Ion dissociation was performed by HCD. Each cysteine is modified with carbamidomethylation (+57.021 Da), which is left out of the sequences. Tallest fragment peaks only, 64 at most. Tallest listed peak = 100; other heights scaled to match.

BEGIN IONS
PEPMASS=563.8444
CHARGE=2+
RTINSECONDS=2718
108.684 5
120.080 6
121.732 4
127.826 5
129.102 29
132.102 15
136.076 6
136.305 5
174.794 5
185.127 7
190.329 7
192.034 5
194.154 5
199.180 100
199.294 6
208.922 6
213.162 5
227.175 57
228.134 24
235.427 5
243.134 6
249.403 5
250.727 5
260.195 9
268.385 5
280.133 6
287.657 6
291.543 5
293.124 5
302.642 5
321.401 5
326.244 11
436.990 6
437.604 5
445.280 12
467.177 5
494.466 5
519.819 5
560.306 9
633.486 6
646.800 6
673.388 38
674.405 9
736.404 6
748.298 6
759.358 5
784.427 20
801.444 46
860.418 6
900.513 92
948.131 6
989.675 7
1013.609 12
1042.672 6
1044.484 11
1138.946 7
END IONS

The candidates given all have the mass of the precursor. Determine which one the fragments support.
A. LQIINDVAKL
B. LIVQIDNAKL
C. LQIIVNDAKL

LIVQIDNAKL (B). Matches among the b and y ions: 3 for A, 10 for B and 4 for C.

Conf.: 99%
Assigned peaks: 199.180 is a2, 900.513 is y8, 227.175 is b2, 801.444 is y7, 673.388 is y6, 228.134 is int. VQ, 784.427 is y7-NH3, 132.102 is y1, 1013.609 is y9, 445.280 is y4, 326.244 is b3, 560.306 is y5, 260.195 is y2